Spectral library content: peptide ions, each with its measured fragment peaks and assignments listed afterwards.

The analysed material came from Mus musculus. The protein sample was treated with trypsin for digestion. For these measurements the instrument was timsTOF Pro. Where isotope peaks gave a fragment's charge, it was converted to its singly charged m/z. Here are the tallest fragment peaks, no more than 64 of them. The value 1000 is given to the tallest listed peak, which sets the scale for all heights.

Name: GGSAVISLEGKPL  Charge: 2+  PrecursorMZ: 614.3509
{229.152, 120} (y2)
{245.124, 58} (a4)
{255.109, 81} (b4-H2O)
{273.120, 129} (b4)
{296.197, 112} (internal ISL-H2O)
{297.153, 125} (internal EGK-H2O)
{314.206, 87} (internal ISL)
{315.167, 271} (internal EGK)
{336.716, 54}
{340.227, 108} (y3-NH3)
{344.190, 172} (a5)
{357.248, 157} (y3)
{372.186, 298} (b5)
{408.193, 55}
{414.272, 145} (y4)
{425.740, 90}
{429.226, 73}
{429.251, 58}
{443.248, 63} (internal ISLE)
{444.249, 66}
{445.720, 63}
{457.277, 121} (a6)
{478.639, 86}
{485.279, 81} (b6)
{492.698, 59}
{497.268, 147}
{500.265, 85}
{514.314, 66}
{543.311, 87} (y5)
{544.316, 139}
{551.952, 59}
{554.297, 158} (b7-H2O)
{601.753, 76}
{608.283, 53}
{611.369, 65}
{612.328, 68}
{628.363, 120}
{632.667, 112}
{653.122, 65}
{656.393, 159} (y6)
{666.350, 90}
{667.378, 108} (b8-H2O)
{702.381, 69}
{727.425, 57}
{728.335, 101}
{728.450, 59}
{729.103, 55}
{743.428, 1000} (y7)
{746.415, 174}
{751.374, 57}
{756.371, 60}
{800.059, 53}
{856.513, 968} (y8)
{865.448, 90}
{871.468, 68}
{955.577, 243} (y9)
{1029.557, 284}
{1041.517, 70}
{1052.537, 83}
{1211.586, 112}
{1400.667, 139}
{1411.687, 92}
{1470.756, 56}
{1715.889, 89}
ID confidence: 99%

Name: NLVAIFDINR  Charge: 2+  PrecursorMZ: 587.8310
{228.134, 68} (b2)
{289.160, 19} (y2)
{310.175, 26} (b3-NH3)
{319.104, 31}
{319.676, 31}
{327.200, 175} (b3)
{343.157, 52} (internal DIN)
{362.205, 31}
{384.219, 25}
{387.701, 27}
{391.126, 86}
{398.238, 37} (b4)
{402.244, 89} (y3)
{403.097, 31}
{407.258, 44}
{462.255, 28}
{484.329, 25}
{487.241, 26}
{490.194, 211}
{490.761, 51}
{504.208, 66}
{507.221, 30}
{508.310, 170}
{517.272, 131} (y4)
{522.763, 37}
{536.301, 38}
{540.296, 34}
{577.275, 26}
{578.822, 26} (p-H2O^2)
{596.339, 30}
{603.278, 84}
{621.255, 24}
{627.276, 22}
{637.691, 19}
{655.378, 163}
{664.340, 509} (y5)
{691.378, 25}
{694.395, 24}
{699.347, 30}
{726.415, 262}
{729.362, 20}
{750.600, 78}
{757.347, 22}
{777.423, 351} (y6)
{789.350, 19}
{793.407, 22}
{804.378, 32}
{813.463, 19}
{848.460, 1000} (y7)
{880.477, 30}
{912.446, 26}
{930.470, 19}
{947.528, 603} (y8)
{980.517, 21}
{981.518, 80}
{989.608, 22}
{1007.537, 24}
{1044.513, 120}
{1070.599, 63}
{1093.595, 25}
{1157.615, 51}
{1351.811, 23}
{1616.897, 21}
{2091.007, 21}
ID confidence: 99%

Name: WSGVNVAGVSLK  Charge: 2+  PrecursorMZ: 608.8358
{257.093, 66}
{260.195, 47} (y2)
{274.120, 43} (b2)
{313.127, 110} (b3-H2O)
{314.111, 61}
{331.139, 64} (b3)
{347.228, 181} (y3)
{369.172, 40}
{385.187, 107}
{402.215, 113} (a4)
{413.180, 68}
{421.233, 41}
{430.206, 104} (b4)
{446.296, 58} (y4)
{477.254, 42}
{499.229, 75}
{503.317, 289} (y5)
{527.224, 157} (b5-NH3)
{556.340, 55} (y6-H2O)
{558.306, 57}
{574.355, 753} (y6)
{598.298, 78}
{626.294, 121} (b6-NH3)
{629.303, 47}
{632.358, 73}
{634.345, 58}
{642.352, 104}
{673.423, 238} (y7)
{675.044, 43}
{683.363, 66}
{729.351, 51}
{732.422, 48}
{755.353, 63}
{760.433, 63}
{770.433, 65} (y8-NH3)
{773.449, 50}
{787.465, 1000} (y8)
{795.443, 42}
{798.437, 177}
{818.450, 127}
{819.401, 39}
{844.504, 59}
{886.536, 181} (y9)
{943.450, 46}
{943.556, 925} (y10)
{947.477, 39}
{975.483, 92}
{1004.486, 56}
{1021.489, 84}
{1030.586, 612} (y11)
{1032.506, 187}
{1039.482, 40}
{1068.569, 56}
{1171.651, 84}
{1181.632, 202}
{1181.724, 55}
{1184.621, 39}
{1190.584, 160}
{1199.640, 521}
{1216.660, 469} (p)
{1217.576, 207}
{1352.375, 52}
{1451.811, 49}
{1498.808, 43}
ID confidence: 99%

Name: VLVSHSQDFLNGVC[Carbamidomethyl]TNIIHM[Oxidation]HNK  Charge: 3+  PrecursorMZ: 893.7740
{508.321, 12}
{554.292, 12}
{682.307, 29} (y5)
{815.399, 12}
{844.406, 11}
{845.423, 12}
{866.437, 25} (b8)
{896.429, 30}
{896.660, 12}
{896.732, 10}
{983.511, 12}
{1013.504, 18} (b9)
{1114.589, 15}
{1126.583, 12} (b10)
{1143.598, 11}
{1283.594, 22} (y10)
{1297.649, 40} (b12)
{1439.681, 22} (y12)
{1589.776, 17}
{1721.869, 15}
{1769.898, 17}
{1771.836, 12} (b16)
{1785.901, 119}
{1788.674, 49}
{2057.961, 13}
{2143.995, 33} (y18)
{2228.171, 45}
{2281.055, 36} (y19)
{2329.099, 11}
{2368.088, 70} (y20)
{2386.164, 13}
{2467.155, 66} (y21)
{2551.221, 13}
{2615.307, 88}
{2644.281, 15}
{2661.292, 143}
{2673.491, 15}
{2679.309, 1000} (p)
{2746.449, 13}
{2760.438, 32}
{3003.538, 109}
{3102.602, 33}
ID confidence: 95%